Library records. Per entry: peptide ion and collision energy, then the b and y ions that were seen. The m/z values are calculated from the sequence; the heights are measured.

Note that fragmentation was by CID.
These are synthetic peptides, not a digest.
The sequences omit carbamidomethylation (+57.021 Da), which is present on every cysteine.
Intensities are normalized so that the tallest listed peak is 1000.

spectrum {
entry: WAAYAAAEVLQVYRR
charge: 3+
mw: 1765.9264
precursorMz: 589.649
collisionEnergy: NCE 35
* 1438.780 (rel. 1) (y12)
* 1273.658 (rel. 1) (b12)
* 1046.531 (rel. 1) (b10)
* 933.563 (rel. 1) (y7)
* 933.446 (rel. 1) (b9)
* 834.494 (rel. 5) (y6)
* 790.931 (rel. 290) (y14(2+))
* 755.412 (rel. 1000) (y13(2+))
* 721.410 (rel. 21) (y5)
* 719.894 (rel. 338) (y12(2+))
* 705.336 (rel. 9) (b7)
* 638.362 (rel. 168) (y11(2+))
* 634.298 (rel. 2) (b6)
* 602.844 (rel. 95) (y10(2+))
* 567.325 (rel. 50) (y9(2+))
* 563.261 (rel. 11) (b5)
* 531.806 (rel. 12) (y8(2+))
* 494.283 (rel. 3) (y3)
* 492.224 (rel. 10) (b4)
* 467.285 (rel. 11) (y7(2+))
* 417.751 (rel. 2) (y6(2+))
* 361.209 (rel. 2) (y5(2+))
* 331.220 (rel. 1) (y2)
* 329.161 (rel. 39) (b3)
* 297.180 (rel. 1) (y4(2+))
* 258.124 (rel. 58) (b2)
* 175.119 (rel. 1) (y1)
* 166.114 (rel. 1) (y2(2+))
}

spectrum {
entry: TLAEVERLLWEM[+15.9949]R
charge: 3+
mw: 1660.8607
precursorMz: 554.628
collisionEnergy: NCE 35
* 1376.699 (rel. 1) (y10)
* 1211.678 (rel. 1) (b10)
* 1025.599 (rel. 11) (b9)
* 1019.545 (rel. 1) (y7)
* 912.515 (rel. 27) (b8)
* 863.444 (rel. 5) (y6)
* 799.431 (rel. 6) (b7)
* 780.914 (rel. 10) (y12(2+))
* 750.360 (rel. 20) (y5)
* 744.382 (rel. 5) (b12(2+))
* 724.372 (rel. 1000) (y11(2+))
* 688.853 (rel. 109) (y10(2+))
* 643.330 (rel. 5) (b6)
* 637.276 (rel. 104) (y4)
* 624.332 (rel. 72) (y9(2+))
* 606.343 (rel. 18) (b10(2+))
* 574.798 (rel. 40) (y8(2+))
* 514.287 (rel. 19) (b5)
* 513.303 (rel. 77) (b9(2+))
* 510.276 (rel. 11) (y7(2+))
* 456.761 (rel. 47) (b8(2+))
* 451.197 (rel. 22) (y3)
* 432.226 (rel. 5) (y6(2+))
* 415.219 (rel. 14) (b4)
* 400.219 (rel. 18) (b7(2+))
* 375.684 (rel. 19) (y5(2+))
* 322.154 (rel. 6) (y2)
* 319.142 (rel. 14) (y4(2+))
* 286.176 (rel. 13) (b3)
* 226.102 (rel. 2) (y3(2+))
* 215.139 (rel. 102) (b2)
* 175.119 (rel. 3) (y1)
}

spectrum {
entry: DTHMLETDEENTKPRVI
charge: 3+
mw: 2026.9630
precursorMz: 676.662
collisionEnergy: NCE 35
* 1544.653 (rel. 1) (b13)
* 1416.558 (rel. 11) (b12)
* 1315.511 (rel. 12) (b11)
* 1301.670 (rel. 3) (y11)
* 1201.468 (rel. 37) (b10)
* 1200.622 (rel. 13) (y10)
* 1085.595 (rel. 20) (y9)
* 1072.425 (rel. 48) (b9)
* 956.975 (rel. 47) (y16(2+))
* 956.552 (rel. 47) (y8)
* 948.941 (rel. 82) (b16(2+))
* 943.383 (rel. 96) (b8)
* 906.451 (rel. 125) (y15(2+))
* 899.407 (rel. 38) (b15(2+))
* 837.922 (rel. 1000) (y14(2+))
* 828.356 (rel. 346) (b7)
* 827.510 (rel. 202) (y7)
* 821.357 (rel. 38) (b14(2+))
* 772.830 (rel. 939) (b13(2+))
* 772.402 (rel. 939) (y13(2+))
* 727.308 (rel. 134) (b6)
* 715.860 (rel. 395) (y12(2+))
* 713.467 (rel. 127) (y6)
* 658.259 (rel. 883) (b11(2+))
* 651.338 (rel. 229) (y11(2+))
* 612.419 (rel. 305) (y5)
* 601.237 (rel. 594) (b10(2+))
* 600.815 (rel. 452) (y10(2+))
* 598.265 (rel. 177) (b5)
* 543.301 (rel. 360) (y9(2+))
* 536.716 (rel. 45) (b9(2+))
* 485.181 (rel. 213) (b4)
* 484.324 (rel. 442) (y4)
* 478.780 (rel. 113) (y8(2+))
* 472.195 (rel. 404) (b8(2+))
* 414.681 (rel. 79) (b7(2+))
* 414.259 (rel. 79) (y7(2+))
* 387.271 (rel. 35) (y3)
* 364.158 (rel. 17) (b6(2+))
* 357.237 (rel. 37) (y6(2+))
* 354.141 (rel. 177) (b3)
* 243.094 (rel. 30) (b4(2+))
* 231.170 (rel. 20) (y2)
* 217.082 (rel. 29) (b2)
}